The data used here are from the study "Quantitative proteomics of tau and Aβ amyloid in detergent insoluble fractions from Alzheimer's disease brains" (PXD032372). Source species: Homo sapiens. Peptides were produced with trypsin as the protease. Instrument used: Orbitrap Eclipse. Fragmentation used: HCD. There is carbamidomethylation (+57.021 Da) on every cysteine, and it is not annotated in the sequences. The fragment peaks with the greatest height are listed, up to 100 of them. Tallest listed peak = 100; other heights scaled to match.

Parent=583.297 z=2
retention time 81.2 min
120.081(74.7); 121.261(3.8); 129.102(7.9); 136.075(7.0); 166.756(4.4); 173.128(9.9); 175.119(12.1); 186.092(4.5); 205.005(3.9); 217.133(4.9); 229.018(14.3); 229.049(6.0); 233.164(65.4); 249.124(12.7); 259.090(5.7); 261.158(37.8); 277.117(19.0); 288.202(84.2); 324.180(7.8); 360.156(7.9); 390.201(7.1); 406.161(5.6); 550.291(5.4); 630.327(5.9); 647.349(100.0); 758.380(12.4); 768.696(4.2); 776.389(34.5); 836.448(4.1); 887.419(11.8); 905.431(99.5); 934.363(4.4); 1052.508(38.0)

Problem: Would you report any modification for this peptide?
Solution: None.

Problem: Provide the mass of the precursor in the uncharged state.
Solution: 1164.579 Da. Working: subtract the proton mass 1.00728 from the m/z, then multiply by 2.

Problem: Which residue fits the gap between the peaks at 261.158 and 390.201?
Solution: Peak-to-peak difference 129.043; matches glutamate (E), residue mass 129.043.

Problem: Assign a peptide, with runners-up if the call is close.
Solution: IFEEPFDIR, almost certain

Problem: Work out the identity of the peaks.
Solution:
* 120.081 = F immonium
* 175.119 = y1
* 233.164 = a2
* 249.124 = internal FE-CO
* 259.090 = internal EE
* 261.158 = b2
* 277.117 = internal FE
* 288.202 = y2
* 324.180 = y5^2
* 360.156 = internal PFD
* 390.201 = b3
* 406.161 = internal FEE
* 550.291 = y4
* 630.327 = y5-NH3
* 647.349 = y5
* 758.380 = y6-H2O
* 776.389 = y6
* 887.419 = y7-H2O
* 905.431 = y7
* 1052.508 = y8